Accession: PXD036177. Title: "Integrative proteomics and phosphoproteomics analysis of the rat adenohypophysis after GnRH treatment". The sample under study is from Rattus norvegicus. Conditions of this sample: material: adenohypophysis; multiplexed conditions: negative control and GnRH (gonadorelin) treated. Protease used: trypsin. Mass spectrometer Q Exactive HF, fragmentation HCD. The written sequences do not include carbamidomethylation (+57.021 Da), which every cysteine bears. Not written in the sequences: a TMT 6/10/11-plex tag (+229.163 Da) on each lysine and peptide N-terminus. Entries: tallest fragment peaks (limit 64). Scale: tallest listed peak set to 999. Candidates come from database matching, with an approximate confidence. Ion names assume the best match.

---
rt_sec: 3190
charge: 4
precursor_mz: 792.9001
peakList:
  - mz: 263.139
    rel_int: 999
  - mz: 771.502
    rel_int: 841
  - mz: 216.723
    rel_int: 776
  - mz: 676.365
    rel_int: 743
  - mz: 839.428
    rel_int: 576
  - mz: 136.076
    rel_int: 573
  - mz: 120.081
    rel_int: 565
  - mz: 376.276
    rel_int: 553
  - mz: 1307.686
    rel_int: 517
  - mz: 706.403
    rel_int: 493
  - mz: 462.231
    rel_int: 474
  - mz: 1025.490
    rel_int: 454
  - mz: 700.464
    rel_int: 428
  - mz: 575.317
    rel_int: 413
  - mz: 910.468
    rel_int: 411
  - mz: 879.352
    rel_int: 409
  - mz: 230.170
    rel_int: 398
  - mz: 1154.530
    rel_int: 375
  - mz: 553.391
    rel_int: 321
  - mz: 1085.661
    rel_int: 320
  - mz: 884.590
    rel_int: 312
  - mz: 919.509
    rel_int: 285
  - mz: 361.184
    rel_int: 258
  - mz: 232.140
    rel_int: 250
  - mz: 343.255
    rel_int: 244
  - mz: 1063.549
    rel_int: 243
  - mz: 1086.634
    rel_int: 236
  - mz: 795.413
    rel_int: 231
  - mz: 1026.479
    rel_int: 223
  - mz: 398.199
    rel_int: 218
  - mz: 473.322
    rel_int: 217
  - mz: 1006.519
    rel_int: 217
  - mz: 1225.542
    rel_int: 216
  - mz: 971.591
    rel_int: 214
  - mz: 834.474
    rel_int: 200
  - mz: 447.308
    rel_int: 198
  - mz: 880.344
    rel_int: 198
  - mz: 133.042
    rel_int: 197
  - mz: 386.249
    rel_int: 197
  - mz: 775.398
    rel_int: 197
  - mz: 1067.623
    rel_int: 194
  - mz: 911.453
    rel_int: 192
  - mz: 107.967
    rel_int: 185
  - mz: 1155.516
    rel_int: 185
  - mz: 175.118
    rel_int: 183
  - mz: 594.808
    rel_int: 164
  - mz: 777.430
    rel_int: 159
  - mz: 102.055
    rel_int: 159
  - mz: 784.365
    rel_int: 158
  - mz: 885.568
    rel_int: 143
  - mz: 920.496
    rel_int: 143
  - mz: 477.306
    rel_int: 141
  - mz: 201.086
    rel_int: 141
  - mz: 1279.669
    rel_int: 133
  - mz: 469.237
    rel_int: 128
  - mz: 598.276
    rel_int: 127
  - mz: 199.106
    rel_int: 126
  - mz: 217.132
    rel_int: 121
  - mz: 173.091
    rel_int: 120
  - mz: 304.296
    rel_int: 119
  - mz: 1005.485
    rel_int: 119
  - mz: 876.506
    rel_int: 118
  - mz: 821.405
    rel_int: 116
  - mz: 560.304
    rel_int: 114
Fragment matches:
y1	175.118
y2	232.140
y3	361.184
y4	462.231
y5	575.317
y6	676.365
y7	839.428
y8	910.468
y9	1025.490
y10	1154.530
b3	553.391
b4	700.464
b5	771.502
b6	884.590
b8	1085.661
y7-H2O	821.405
int(TA)	173.091
int(AE)	201.086
immonium E	102.055
immonium F	120.081
immonium C(cam)	133.042
immonium Y	136.076
tag ion	230.170
Possible sequences:
- PIIFALSNPTAQAECTAEDAYTLTEGR, high, 98%
PTMs: only the fixed ones; Mass error: +2.1 ppm; Bond coverage: 15 of 26; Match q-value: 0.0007; From protein: Malic enzyme (Me2, A0A0G2K502); Position in protein: 428-454; Species: Rattus norvegicus